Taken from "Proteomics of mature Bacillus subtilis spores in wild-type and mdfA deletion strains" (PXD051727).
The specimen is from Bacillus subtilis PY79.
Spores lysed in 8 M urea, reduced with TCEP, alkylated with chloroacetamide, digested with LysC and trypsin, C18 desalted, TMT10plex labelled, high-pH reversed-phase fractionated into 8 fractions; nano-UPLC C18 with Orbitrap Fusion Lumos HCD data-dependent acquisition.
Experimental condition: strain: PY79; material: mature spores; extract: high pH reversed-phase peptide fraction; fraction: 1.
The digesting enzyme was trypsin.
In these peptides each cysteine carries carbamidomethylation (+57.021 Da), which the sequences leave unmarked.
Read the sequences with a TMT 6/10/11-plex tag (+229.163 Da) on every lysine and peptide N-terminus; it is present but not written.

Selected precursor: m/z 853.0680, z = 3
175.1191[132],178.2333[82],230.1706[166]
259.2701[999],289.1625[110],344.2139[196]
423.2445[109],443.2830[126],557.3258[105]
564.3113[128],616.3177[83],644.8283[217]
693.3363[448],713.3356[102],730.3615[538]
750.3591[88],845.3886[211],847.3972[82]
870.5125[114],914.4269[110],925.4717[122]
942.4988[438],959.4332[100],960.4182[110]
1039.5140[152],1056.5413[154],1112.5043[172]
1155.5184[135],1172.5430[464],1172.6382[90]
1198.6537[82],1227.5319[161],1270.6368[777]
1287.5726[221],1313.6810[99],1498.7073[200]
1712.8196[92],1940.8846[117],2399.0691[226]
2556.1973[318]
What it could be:
#1 NVNNRDNVDN(+0.98)NVNDNVNNNR	0.99
Modifications: deamidation on N10; Error: -1.7 ppm; Intensity explained: 62%; Bonds covered: 14 of 19; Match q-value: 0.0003; Protein match: Probable spore germination lipoprotein YhcN (yhcN, P54598); Location: 51-70; Species: Bacillus subtilis
Explained peaks: b9+ 1270.6368; y6+ 730.3615; y10+ 1172.5430; b10++ 693.3363; b6+ 942.4988; y11+ 1287.5726; y7+ 845.3886; b1+ 344.2139; intact tag 230.1706; b7+ 1056.5413; b7-NH3+ 1039.5140; y10-NH3+ 1155.5184; y1+ 175.1191; b2+ 443.2830; b6-NH3+ 925.4717; b14++ 914.4269; y2+ 289.1625; b3+ 557.3258; y6-NH3+ 713.3356; y8+ 959.4332; b13+ 1712.8196; b11++ 750.3591; y5+ 616.3177; parent-NH3+++ 847.3972